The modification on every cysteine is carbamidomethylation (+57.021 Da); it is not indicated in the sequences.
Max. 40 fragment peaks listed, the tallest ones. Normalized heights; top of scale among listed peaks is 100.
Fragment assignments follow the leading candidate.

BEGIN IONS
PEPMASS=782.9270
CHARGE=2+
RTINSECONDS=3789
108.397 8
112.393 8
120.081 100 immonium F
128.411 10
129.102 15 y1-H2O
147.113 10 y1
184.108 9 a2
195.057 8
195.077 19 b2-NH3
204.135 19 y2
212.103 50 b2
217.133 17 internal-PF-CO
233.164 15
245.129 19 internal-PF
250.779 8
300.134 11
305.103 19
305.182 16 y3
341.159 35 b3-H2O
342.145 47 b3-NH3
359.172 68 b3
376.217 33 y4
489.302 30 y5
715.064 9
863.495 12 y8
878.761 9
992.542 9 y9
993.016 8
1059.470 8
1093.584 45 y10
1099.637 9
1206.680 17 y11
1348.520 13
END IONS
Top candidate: NPFITENFILATGK
Confidence: near certain, 99%
Modified residues: none; Formula: C73H113N17O21; Calculated monoisotopic mass: 1563.8297 Da; Precursor mass error: +6.2 ppm; Intensity explained: 80%; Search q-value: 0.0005; Protein: eIF-2-alpha kinase activator GCN1 (SMACR_07644, A0A8S8ZWV6); Observed mass: 1563.839 Da

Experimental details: The sample was sourced from Sordaria macrospora. Peptides were produced with trypsin as the protease. The measurements used Q Exactive HF as the mass spectrometer and HCD for fragmentation.